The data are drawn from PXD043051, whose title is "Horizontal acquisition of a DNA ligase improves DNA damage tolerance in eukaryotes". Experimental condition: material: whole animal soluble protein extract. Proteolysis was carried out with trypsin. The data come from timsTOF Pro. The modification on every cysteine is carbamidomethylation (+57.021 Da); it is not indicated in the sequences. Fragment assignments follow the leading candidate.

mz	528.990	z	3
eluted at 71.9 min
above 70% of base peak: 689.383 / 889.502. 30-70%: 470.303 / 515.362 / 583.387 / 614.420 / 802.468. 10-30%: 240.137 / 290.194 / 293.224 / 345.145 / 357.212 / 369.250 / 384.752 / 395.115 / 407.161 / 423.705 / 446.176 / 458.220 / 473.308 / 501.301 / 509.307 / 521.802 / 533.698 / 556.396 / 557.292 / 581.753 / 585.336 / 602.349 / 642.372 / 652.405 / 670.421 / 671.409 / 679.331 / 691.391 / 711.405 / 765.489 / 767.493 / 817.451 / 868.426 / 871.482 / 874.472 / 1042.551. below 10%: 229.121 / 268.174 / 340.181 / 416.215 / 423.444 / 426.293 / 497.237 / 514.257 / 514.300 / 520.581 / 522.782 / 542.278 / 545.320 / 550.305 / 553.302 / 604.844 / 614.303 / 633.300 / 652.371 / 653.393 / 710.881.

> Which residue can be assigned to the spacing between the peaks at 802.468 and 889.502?
The two peaks differ by 87.034; this matches serine (S), residue mass 87.032.

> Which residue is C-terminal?
Lysine, i.e. K.

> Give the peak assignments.
473.308 y4
602.349 y5
689.383 y6
802.468 y7
889.502 y8
470.303 b4
583.387 b5
871.482 y8-H2O
765.489 b7-H2O
357.212 KEV internal

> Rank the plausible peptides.
LKEVLISLSEQVVK [99%]

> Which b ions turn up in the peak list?
b4 and b5.

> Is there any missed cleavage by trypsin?
1, located after K2.